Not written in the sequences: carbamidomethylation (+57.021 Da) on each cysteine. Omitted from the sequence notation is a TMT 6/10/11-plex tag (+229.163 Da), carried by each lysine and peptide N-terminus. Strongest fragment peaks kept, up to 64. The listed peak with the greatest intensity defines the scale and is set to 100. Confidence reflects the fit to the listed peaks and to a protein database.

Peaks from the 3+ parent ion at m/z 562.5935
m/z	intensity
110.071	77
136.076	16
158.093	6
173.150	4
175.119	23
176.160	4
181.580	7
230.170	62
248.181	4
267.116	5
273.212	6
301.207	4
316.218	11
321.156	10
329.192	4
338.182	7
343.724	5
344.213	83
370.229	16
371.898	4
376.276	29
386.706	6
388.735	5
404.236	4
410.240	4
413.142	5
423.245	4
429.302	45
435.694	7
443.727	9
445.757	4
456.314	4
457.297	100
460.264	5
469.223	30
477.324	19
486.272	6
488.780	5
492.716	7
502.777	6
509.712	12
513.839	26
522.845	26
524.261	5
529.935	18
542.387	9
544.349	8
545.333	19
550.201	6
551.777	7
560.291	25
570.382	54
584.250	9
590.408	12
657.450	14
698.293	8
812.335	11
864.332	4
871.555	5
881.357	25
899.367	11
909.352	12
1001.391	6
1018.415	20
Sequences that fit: {"NIIHS(ph)NNDMYR": 0.99}
Formula: C65[13C]4H110N20[15N]O24PS
Calculated monoisotopic mass: 1684.7595 Da
Error: -0.5 ppm
Explained intensity: 67%
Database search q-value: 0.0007
Species: Plasmodium falciparum
Order not fixed by the main ion series: H4-S5
Peak labels:
immonium H 110.07
immonium Y 136.08
y1-NH3 158.09
y1 175.12
intact tag 230.17
a1 316.22
y2-NH3 321.16
y2 338.18
b1 344.21
b5-H3PO4^2 388.74
a2 429.30
b6-H3PO4^2 445.76
b2 457.30
y3 469.22
b7-H3PO4^2 502.78
y8-H3PO4^2 509.71
precursor-H3PO4^3 529.94
a3 542.39
b8-H3PO4^2 560.29
b3 570.38
y4 584.25
y5 698.29
y6 812.34
y7-H3PO4 881.36
y8-H3PO4 1018.42

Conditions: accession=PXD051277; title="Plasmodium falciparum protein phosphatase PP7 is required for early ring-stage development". The sample was obtained from Plasmodium falciparum 3D7. The sample: strain: 3D7 DiCre PP7-HA:loxP; material: schizonts (saponin-lysed parasite pellet); medium: RPMI 1640 with Albumax II in human erythrocytes; extract: SMOAC phosphopeptide enrichment, basic reversed-phase fractionation; tmt channels: vehicle (DMSO) vs rapamycin-induced PP7 disruption, 5 each; fraction: fraction 4. Digestion: trypsin. Mass spectrometer Orbitrap Eclipse, fragmentation HCD.